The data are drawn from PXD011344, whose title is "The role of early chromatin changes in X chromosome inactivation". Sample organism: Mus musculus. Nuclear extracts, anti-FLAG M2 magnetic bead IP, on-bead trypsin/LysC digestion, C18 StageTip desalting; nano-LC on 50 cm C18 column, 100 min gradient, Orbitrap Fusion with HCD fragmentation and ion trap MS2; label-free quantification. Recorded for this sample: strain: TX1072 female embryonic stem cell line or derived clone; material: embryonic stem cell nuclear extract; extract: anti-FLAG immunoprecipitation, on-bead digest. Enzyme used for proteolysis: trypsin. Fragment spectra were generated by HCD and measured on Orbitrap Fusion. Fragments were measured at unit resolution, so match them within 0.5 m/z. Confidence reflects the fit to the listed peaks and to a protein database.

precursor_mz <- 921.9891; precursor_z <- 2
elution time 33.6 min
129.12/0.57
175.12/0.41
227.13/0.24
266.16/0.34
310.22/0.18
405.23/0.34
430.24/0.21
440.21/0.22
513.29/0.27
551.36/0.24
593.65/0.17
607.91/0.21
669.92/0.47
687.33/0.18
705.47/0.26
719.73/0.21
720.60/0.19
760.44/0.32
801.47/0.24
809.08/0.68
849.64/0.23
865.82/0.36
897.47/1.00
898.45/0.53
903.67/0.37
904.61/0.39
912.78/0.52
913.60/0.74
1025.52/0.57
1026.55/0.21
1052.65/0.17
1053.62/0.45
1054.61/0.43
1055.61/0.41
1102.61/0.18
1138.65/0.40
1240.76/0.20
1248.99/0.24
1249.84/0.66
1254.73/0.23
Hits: {"ILYDSLLKHQEEQAR": 0.99}
Modifications: none; Formula: C81H131N23O26; Calculated mass: 1841.9636 Da; Error: +0.0 ppm; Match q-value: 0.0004; Species: Mus musculus; Observed mass: 1841.964 Da
Identified fragments:
129.12/0.57 [?]
175.12/0.41 [y1]
227.13/0.24 [b2]
266.16/0.34 [?]
310.22/0.18 [?]
405.23/0.34 [?]
430.24/0.21 [?]
440.21/0.22 [y7-H2O 2+]
513.29/0.27 [y8 2+]
551.36/0.24 [?]
593.65/0.17 [?]
607.91/0.21 [?]
669.92/0.47 [y11 2+]
687.33/0.18 [b6-H2O]
705.47/0.26 [b6]
719.73/0.21 [?]
720.60/0.19 [?]
760.44/0.32 [y6]
801.47/0.24 [b7-NH3]
809.08/0.68 [y13 2+]
849.64/0.23 [?]
865.82/0.36 [y14 2+]
897.47/1.00 [y7]
898.45/0.53 [y7 M+1]
903.67/0.37 [?]
904.61/0.39 [?]
912.78/0.52 [parent-H2O 2+]
913.60/0.74 [?]
1025.52/0.57 [y8]
1026.55/0.21 [y8 M+1]
1052.65/0.17 [?]
1053.62/0.45 [?]
1054.61/0.43 [?]
1055.61/0.41 [?]
1102.61/0.18 [?]
1138.65/0.40 [y9]
1240.76/0.20 [?]
1248.99/0.24 [?]
1249.84/0.66 [?]
1254.73/0.23 [?]